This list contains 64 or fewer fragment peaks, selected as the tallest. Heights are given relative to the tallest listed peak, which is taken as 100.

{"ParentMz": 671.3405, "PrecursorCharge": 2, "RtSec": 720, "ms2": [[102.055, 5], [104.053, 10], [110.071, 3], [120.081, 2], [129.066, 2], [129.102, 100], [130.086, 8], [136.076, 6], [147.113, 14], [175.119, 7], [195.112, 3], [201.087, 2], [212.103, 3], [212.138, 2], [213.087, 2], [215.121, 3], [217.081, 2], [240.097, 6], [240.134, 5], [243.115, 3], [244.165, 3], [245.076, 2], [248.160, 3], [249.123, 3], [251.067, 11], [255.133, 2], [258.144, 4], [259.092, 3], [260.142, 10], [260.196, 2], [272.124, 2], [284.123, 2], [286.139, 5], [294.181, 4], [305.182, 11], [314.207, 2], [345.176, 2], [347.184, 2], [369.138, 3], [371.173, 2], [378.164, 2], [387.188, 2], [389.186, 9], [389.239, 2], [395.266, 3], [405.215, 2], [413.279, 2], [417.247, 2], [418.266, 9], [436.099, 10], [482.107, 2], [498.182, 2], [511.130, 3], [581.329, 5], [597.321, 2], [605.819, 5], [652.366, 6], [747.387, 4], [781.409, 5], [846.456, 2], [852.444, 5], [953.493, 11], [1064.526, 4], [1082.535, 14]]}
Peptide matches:
* MKETAEAYLGTK 0.99
Mods: none
Elemental formula: C58H96N14O20S
Calculated monoisotopic mass: 1340.6646 Da
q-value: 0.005
Residues whose order the peaks leave open: none
Peak identities: imm E 102.055, imm M 104.053, y1-H2O 129.102, y1-NH3 130.086, imm Y 136.076, y1 147.113, b2-NH3 243.115, y2 248.160, b2 260.142, int(AEA) 272.124, y3 305.182, b3-H2O 371.173, b3 389.186, int(AYLG) 405.215, y4 418.266, y5 581.329, y11 2+ 605.819, y6 652.366, y7 781.409, y8 852.444, y9 953.493, y10-H2O 1064.526, y10 1082.535

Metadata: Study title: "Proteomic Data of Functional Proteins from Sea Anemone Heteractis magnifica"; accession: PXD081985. Sample conditions: organism: Heteractis magnifica; material: tentacle tissue. Enzyme: trypsin. Acquisition: HCD on Q Exactive.